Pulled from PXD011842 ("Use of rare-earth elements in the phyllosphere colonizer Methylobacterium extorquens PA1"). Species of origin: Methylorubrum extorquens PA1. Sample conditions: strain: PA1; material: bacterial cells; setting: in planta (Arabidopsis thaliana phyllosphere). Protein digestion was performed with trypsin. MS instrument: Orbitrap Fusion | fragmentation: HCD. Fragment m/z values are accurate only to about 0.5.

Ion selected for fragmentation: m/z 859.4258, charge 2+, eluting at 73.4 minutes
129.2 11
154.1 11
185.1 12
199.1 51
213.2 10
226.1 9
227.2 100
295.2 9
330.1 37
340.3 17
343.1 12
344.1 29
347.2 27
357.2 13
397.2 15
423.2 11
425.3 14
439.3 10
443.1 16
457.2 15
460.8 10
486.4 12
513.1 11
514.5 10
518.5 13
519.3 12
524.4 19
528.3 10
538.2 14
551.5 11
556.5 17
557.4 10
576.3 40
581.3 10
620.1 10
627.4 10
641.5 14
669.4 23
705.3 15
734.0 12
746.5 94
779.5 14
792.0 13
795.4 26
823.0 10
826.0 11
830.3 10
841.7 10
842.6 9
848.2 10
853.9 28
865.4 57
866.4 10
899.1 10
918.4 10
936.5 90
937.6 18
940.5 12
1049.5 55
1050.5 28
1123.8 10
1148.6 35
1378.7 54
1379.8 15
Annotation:
b2	227.2
y14(2+)	746.5
y9	936.5
y8	865.4
y10	1049.5
y13	1378.7
a2	199.1
y6	576.3
y11	1148.6
y10 M+1	1050.5
y3	347.2
b6	669.4
y9 M+1	937.6
b3	340.3
y13 M+1	1379.8
y7	705.3
a6	641.5
y5	519.3
y8 M+1	866.4
y9-18	918.4
Candidate: LLLN[+0.9840]DVLAC[+57.0215]EGGDATR
ID confidence: 0.98
Monoisotopic mass: 1716.8353 Da | Matched intensity: 57% | Cleavages seen: 10 of 15 | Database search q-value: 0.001 | Observed mass: 1716.837 Da | Order not shown by the fragments: N4-D5, G12-D13, A14-R16